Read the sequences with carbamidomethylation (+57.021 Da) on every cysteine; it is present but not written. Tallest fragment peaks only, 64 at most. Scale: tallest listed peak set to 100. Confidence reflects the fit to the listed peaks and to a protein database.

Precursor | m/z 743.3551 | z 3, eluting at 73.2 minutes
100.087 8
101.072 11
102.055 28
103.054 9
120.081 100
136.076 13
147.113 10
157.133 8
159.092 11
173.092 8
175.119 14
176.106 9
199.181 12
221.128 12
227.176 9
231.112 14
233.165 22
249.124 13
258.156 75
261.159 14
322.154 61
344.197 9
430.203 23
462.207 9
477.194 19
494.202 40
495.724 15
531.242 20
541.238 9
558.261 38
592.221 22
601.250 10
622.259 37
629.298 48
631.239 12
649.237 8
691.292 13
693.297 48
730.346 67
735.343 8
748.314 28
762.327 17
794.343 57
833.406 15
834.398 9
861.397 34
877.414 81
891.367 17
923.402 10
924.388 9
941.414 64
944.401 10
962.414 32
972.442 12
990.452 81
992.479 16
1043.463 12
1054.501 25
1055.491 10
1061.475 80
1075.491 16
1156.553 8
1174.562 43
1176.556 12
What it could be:
- VPYTDDGLEAIIFTAQGDM(+15.99)R: 98%
Modifications: oxidation on M19 | Elemental formula: C97H150N24O34S | Mass error: -1.4 ppm | Matched intensity: 76% | Protein match: Replication factor C subunit 2 (RFC2, P35250) | Position in protein: 211-230 | Precursor neutral mass: 2227.043 Da
Identified fragments: y1 +R 175.12, y2 +M(+15.99) 322.15, y4 +GD 494.20, y5 +Q 622.26, y6 +A 693.30, y7 +T 794.34, y8 +F 941.41, y9 +I 1054.50, b6 691.29, b7 +G 748.31, b8 +L 861.40, b10 +EA 1061.48, b11 +I 1174.56, y2-CH4SO 258.16, y4-CH4SO 430.20, y5-CH4SO 558.26, y6-CH4SO 629.30, y7-CH4SO 730.35, y8-CH4SO 877.41, y8-H2O 923.40, y8-NH3 924.39, y8-H2O^2+ 462.21, b10-H2O 1043.46, b11-H2O 1156.55, a8 833.41, internal-TA 173.09, internal-II-CO 199.18, internal-FT-CO 221.13, internal-II 227.18, internal-FT-H2O 231.11, internal-IF-CO 233.17, internal-FT 249.12, internal-IF 261.16, internal-PYTD 477.19, internal-PYTDD 592.22, Imm-Q 101.07, Imm-E 102.06, Imm-F 120.08, Imm-Y 136.08

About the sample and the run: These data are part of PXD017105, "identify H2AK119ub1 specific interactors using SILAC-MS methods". Sampled organism(s): Homo sapiens. The study seeks nuclear proteins that bind specifically to nucleosomes carrying H2A lysine 119 monoubiquitination. Immobilised unmodified H2A or H2AK119ub1 mononucleosomes were incubated with SILAC light or heavy 293T nuclear extracts, and the pull-downs were combined and analysed in forward and label-swapped reverse experiments, each in duplicate. The sample was digested using trypsin. MS/MS on Q Exactive, fragmentation by HCD.